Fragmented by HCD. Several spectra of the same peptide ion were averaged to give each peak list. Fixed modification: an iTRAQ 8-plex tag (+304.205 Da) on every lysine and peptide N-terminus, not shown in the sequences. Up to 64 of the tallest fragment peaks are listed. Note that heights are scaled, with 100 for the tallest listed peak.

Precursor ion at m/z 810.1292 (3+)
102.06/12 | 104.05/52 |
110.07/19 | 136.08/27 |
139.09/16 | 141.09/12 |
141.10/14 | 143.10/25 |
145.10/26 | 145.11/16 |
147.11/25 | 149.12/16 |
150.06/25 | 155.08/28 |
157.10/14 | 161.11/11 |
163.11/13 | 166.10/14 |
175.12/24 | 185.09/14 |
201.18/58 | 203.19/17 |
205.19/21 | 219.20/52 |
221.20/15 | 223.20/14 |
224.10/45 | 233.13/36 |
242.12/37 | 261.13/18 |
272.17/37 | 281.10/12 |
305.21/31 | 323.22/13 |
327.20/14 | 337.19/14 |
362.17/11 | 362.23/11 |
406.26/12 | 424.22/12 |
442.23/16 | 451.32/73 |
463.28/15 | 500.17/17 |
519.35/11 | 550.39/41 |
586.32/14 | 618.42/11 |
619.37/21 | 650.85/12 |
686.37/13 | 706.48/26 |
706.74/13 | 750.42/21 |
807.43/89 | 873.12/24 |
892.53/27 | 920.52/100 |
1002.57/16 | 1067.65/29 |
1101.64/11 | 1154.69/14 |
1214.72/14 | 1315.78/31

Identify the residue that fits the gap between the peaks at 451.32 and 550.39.
The residue matching the gap of 99.07 is valine (V), residue mass 99.07.

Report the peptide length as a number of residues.
The peptide is 19 residues long.

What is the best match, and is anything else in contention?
{"GTVGMGIPGSISPYTGVVK": "near certain"}

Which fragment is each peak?
920.52 (b7) | 807.43 (b6) | 451.32 (y1) | 104.05 (imm M) | 224.10 (int PGS-H2O) | 550.39 (y2) | 242.12 (int PGS) | 305.21 (cleaved tag) | 1067.65 (y7) | 892.53 (a7) | 136.08 (imm Y) | 706.48 (y4) | 750.42 (b5) | 619.37 (b4) | 442.23 (int PGSIS) | 463.28 (b2) | 1154.69 (y8) | 362.17 (int PYT) | 362.23 (b1)

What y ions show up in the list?
y1, y2, y4, y7 and y8.